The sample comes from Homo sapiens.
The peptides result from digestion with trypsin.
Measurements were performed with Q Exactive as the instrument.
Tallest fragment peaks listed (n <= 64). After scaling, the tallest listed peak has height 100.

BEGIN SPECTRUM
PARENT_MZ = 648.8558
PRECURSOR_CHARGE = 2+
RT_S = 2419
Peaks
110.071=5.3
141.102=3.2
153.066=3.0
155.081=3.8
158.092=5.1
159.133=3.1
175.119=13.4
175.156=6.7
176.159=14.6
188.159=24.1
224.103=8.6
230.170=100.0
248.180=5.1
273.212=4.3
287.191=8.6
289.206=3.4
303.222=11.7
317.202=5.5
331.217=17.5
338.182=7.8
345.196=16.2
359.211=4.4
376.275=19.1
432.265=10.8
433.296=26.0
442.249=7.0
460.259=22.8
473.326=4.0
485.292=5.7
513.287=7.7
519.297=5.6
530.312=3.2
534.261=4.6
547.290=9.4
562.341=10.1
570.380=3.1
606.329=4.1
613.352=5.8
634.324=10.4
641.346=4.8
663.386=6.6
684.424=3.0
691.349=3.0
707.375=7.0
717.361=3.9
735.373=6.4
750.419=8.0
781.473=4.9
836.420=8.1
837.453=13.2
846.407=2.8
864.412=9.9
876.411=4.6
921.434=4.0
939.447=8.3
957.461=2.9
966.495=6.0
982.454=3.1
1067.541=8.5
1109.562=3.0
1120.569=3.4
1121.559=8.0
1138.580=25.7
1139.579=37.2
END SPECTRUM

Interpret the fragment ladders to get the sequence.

The precursor at m/z 648.8558 with charge 2+ has a neutral mass of 1295.697 Da.

Reading from the C-terminal end, the y series starts at water plus a proton (19.018):
y1 376.275: +357.257 = K(+229.16)
y2 433.296: +57.021 = G
y3 562.341: +129.045 = E
y4 663.386: +101.045 = T
y5 750.419: +87.033 = S
y6 837.453: +87.034 = S
y7 966.495: +129.042 = E
From the last y ion to the whole peptide (MH+): 330.21 = T with the terminal +229.16

b series (read from the N-terminus; start 1.007, a proton):
b1 331.217: +330.210 = T with the terminal +229.16
b2 460.259: +129.042 = E
b3 547.290: +87.031 = S
b4 634.324: +87.034 = S
b5 735.373: +101.049 = T
b6 864.412: +129.039 = E
b7 921.434: +57.022 = G
Remainder from the last b ion to MH+ minus water: 357.26 = K(+229.16)

Record: peptide (+229.16)-TESSTEGK(+229.16), matched; mass 1295.697 Da, calculated.

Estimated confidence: 99%
Annotation:
ion	m/z
y1	376.28
y2	433.30
y3	562.34
y4	663.39
y5	750.42
y6	837.45
y7	966.50
b1	331.22
b2	460.26
b3	547.29
b4	634.32
b5	735.37
b6	864.41
b7	921.43
b2-18	442.25
b5-18	717.36
b6-18	846.41
a1	303.22
a2	432.27
a3	519.30
a4	606.33
a5	707.38
a6	836.42
tag ion	230.17